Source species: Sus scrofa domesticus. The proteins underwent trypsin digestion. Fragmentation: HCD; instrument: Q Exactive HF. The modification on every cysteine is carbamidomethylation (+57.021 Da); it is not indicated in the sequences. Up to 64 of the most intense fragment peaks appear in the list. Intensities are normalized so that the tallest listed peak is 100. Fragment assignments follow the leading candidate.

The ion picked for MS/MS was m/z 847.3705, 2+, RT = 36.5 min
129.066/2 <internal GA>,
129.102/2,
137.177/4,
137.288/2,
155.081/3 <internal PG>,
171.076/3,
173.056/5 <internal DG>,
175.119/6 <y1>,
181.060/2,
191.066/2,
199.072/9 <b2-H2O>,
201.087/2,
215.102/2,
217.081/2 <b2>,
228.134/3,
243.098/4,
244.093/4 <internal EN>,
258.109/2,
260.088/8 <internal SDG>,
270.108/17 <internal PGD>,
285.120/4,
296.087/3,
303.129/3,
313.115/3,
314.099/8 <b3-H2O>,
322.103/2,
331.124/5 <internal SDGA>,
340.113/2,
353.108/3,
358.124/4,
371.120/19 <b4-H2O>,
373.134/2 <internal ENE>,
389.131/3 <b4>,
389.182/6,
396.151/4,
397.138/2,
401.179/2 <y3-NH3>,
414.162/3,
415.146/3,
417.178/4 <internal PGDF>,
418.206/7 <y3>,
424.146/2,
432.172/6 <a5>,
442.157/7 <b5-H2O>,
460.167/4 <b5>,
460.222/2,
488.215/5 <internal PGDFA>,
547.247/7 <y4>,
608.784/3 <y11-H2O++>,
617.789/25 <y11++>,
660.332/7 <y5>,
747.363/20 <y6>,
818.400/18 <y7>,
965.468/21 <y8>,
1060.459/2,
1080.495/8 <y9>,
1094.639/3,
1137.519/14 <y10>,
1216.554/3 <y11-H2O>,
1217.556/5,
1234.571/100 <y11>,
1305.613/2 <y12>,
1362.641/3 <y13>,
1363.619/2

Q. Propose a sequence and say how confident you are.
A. ESDGAPGDFASLENER
ID confidence: secure